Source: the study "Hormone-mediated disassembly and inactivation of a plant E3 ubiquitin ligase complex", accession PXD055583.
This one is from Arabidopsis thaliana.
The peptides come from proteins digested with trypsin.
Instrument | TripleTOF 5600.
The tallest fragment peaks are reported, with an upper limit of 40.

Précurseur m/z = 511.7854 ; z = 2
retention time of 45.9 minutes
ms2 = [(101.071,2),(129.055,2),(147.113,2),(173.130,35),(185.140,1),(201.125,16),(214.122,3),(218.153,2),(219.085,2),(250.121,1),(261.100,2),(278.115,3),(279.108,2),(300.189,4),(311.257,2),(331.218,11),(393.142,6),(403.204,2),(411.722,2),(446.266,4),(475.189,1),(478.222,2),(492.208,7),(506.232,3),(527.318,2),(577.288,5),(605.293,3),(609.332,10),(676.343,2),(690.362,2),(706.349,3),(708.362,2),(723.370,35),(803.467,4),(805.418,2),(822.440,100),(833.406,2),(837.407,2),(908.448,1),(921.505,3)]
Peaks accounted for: y1 +K 147.113, y2 +A 218.153, y4 +DI 446.266, y5 +Y 609.332, y6 +N 723.370, y7 +V 822.440, y7^2 411.722, y8 +V 921.505, b2 +TV 201.125, b3 +V 300.189, b5 +NY 577.288, b7 +DI 805.418, y6-NH3 706.349, y7-NH3^2 403.204, a2 173.130, NY-CO internal 250.121, NY internal 278.115, NYD internal 393.142, VNYD internal 492.208
Putative peptide: TVVNYDIAK [99%]
Formula: C46H75N11O15
Calculated mass: 1021.5444 Da
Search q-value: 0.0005